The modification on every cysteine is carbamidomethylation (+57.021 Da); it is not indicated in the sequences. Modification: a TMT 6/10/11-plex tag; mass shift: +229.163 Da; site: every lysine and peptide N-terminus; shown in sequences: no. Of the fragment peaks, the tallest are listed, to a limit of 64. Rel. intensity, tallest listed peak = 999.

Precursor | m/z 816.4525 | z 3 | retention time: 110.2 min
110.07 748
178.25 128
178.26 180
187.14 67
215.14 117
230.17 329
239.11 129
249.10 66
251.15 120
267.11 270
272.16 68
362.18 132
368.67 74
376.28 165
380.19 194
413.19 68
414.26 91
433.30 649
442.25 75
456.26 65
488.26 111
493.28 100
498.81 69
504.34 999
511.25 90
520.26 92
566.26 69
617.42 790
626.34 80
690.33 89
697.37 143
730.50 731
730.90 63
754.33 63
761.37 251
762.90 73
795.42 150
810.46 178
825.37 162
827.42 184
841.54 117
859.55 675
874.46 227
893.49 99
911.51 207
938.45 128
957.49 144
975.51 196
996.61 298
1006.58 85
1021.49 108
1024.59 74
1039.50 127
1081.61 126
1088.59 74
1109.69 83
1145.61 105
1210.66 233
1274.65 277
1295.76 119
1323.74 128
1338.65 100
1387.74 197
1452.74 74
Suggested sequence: M[+15.9949]EM[+15.9949]TALTIGELHELLAGK [0.99]
Modifications: oxidation on M1 and oxidation on M3; Intensity explained: 75%; Bonds covered: 13 of 17; Protein's organism: Desulfitobacterium hafniense; Precursor neutral mass: 2446.336 Da; Stretches of unproven order: M1-T4, G9-E10
Annotation:
* 376.28 = y_1
* 433.30 = y_2
* 504.34 = y_3
* 617.42 = y_4
* 730.50 = y_5
* 859.55 = y_6
* 996.61 = y_7
* 498.81 = y_7^2+
* 1109.69 = y_8
* 1295.76 = y_10
* 754.33 = b_4
* 825.37 = b_5
* 938.45 = b_6
* 1039.50 = b_7
* 1338.65 = b_10
* 841.54 = y_6-H2O
* 442.25 = b_2-CH4SO
* 690.33 = b_4-CH4SO
* 761.37 = b_5-CH4SO
* 874.46 = b_6-CH4SO
* 975.51 = b_7-CH4SO
* 1021.49 = b_7-H2O
* 1088.59 = b_8-CH4SO
* 1145.61 = b_9-CH4SO
* 1274.65 = b_10-CH4SO
* 1387.74 = b_11-CH4SO
* 187.14 = internal LT-CO
* 215.14 = internal LT
* 239.11 = internal HE-CO
* 249.10 = internal HE-H2O
* 251.15 = internal LH
* 267.11 = internal HE
* 272.16 = internal TIG
* 362.18 = internal ELH-H2O
* 380.19 = internal ELH
* 493.28 = internal LHEL
* 110.07 = imm(H)
* 230.17 = tag ion

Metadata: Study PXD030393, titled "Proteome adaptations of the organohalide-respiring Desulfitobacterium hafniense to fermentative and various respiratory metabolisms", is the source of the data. In terms of species, the sample is from Desulfitobacterium hafniense DCB-2. Recorded for this sample: strain: DCB-2; material: cells; extract: OFF-Gel peptide fraction; fraction: 03. Proteins were proteolysed with trypsin. Recorded with HCD fragmentation (instrument: Orbitrap Fusion Lumos).